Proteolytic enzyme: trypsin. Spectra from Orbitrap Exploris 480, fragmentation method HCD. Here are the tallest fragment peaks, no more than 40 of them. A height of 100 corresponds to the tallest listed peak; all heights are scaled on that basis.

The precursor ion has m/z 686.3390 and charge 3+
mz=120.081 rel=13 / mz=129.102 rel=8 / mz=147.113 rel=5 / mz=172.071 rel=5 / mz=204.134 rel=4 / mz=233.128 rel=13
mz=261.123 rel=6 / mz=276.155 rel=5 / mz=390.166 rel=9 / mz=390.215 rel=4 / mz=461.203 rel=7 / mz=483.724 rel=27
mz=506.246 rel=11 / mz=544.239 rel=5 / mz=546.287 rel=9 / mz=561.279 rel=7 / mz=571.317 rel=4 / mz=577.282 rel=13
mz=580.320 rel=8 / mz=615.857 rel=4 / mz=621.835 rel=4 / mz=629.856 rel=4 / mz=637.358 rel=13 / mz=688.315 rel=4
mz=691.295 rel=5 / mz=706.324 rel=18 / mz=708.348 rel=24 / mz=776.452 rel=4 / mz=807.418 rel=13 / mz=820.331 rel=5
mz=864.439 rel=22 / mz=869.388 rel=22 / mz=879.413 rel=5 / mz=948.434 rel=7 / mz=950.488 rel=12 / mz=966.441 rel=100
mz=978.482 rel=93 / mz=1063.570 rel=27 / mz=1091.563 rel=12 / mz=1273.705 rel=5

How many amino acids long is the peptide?
The peptide is 18 residues long.

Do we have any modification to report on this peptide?
No modifications to list.

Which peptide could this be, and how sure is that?
SMRSVFVGNIPYEATEEK
Reliability: 99%
Runners-up: nothing close

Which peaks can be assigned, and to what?
F immonium 120.081; y1-H2O 129.102; y1 147.113; int(GN) 172.071; int(PY-CO) 233.128; int(PY) 261.123; y2 276.155; int(PYE) 390.166; int(PYEA) 461.203; y8(2+) 483.724; y4 506.246; b10(2+) 546.287; b5 561.279; y5 577.282; y6-H2O 688.315; int(PYEATE) 691.295; y6 706.324; b6 708.348; b7 807.418; b8 864.439; y7 869.388; y8-H2O 948.434; a9 950.488; y8 966.441; b9 978.482; a10 1063.570; b10 1091.563

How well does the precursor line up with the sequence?
The m/z should be 686.3385 in theory, so the error is +0.8 ppm.